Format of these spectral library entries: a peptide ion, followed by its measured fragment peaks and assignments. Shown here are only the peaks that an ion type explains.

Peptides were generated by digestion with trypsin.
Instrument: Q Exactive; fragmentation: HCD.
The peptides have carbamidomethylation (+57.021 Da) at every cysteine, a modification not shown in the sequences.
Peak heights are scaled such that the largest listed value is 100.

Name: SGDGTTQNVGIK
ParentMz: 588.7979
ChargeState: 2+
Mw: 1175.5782
mz: [84.045, 84.081, 86.097, 88.040, 117.066, 129.102, 130.087, 145.061, 147.113, 159.076, 173.056, 214.118, 230.113, 260.088, 260.197, 271.141, 317.219, 342.177, 344.157, 400.147, 416.288, 530.330, 641.363, 658.390, 759.437, 860.481, 917.504, 1032.533]
I: [12, 31, 17, 11, 37, 47, 43, 100, 74, 9, 21, 10, 15, 35, 9, 11, 56, 14, 12, 10, 26, 49, 13, 31, 67, 18, 17, 9]
annotation: ["Q-NH3 immonium", "K-NH3 immonium", "L/I immonium", "D immonium", "a2", "y1-H2O", "y1-NH3", "b2", "y1", "int. GT", "int. GD", "int. NV", "int. TQ", "b3", "y2", "int. NVG", "y3", "int. QNV", "int. TQN", "b5-H2O", "y4", "y5", "y6-NH3", "y6", "y7", "y8", "y9", "y10"]
Chance of being right: 99%

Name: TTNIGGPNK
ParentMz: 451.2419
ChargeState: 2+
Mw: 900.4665
mz: [70.066, 74.061, 84.081, 86.097, 87.056, 129.102, 130.087, 147.113, 175.108, 185.092, 203.103, 212.103, 216.098, 261.156, 269.125, 299.135, 317.146, 326.146, 340.198, 341.182, 358.209, 415.230, 472.252, 585.336, 682.354, 699.378]
I: [36, 83, 18, 35, 58, 54, 100, 16, 75, 29, 46, 25, 18, 11, 8, 19, 10, 12, 11, 19, 39, 31, 99, 35, 14, 39]
annotation: ["P immonium", "a1", "K-NH3 immonium", "L/I immonium", "N immonium", "y1-H2O", "y1-NH3", "y1", "a2", "b2-H2O", "b2", "int. PN", "int. TN", "y2", "int. GPN", "b3-H2O", "b3", "int. GGPN", "y3-H2O", "y3-NH3", "y3", "y4", "y5", "y6", "y7-NH3", "y7"]
Chance of being right: 99%

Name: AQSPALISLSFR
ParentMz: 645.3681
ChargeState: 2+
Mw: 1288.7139
mz: [101.072, 120.081, 141.102, 167.082, 169.098, 173.129, 175.119, 183.077, 185.092, 200.103, 201.124, 238.119, 256.130, 282.181, 287.135, 609.337, 722.422, 835.504, 906.542, 1003.595, 1090.627]
I: [31, 64, 23, 24, 54, 24, 55, 60, 29, 100, 43, 27, 31, 29, 30, 85, 83, 64, 41, 99, 88]
annotation: ["Q immonium", "F immonium", "int. PA-CO", "int. SP-H2O", "int. PA", "int. IS-CO", "y1", "b2-NH3", "int. SP", "b2", "int. IS", "int. SPA-H2O", "int. SPA", "int. PAL", "b3", "y5", "y6", "y7", "y8", "y9", "y10"]
Chance of being right: 99%

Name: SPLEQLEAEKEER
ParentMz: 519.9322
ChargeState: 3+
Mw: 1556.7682
mz: [157.097, 175.119, 185.092, 304.162, 371.193, 433.205, 468.245, 557.281, 557.775, 561.300, 621.802, 630.807, 687.351, 690.342, 761.379, 872.411, 890.422, 1003.506]
I: [100, 83, 49, 55, 33, 31, 25, 27, 41, 60, 31, 24, 23, 37, 98, 22, 90, 69]
annotation: ["a2", "y1", "b2", "y2", "int. LEQ", "y3", "int. PLEQ", "y9-H2O++", "y9-NH3++", "y4", "y10-H2O++", "y10++", "y11++", "y5", "y6", "y7-H2O", "y7", "y8"]
Chance of being right: 99%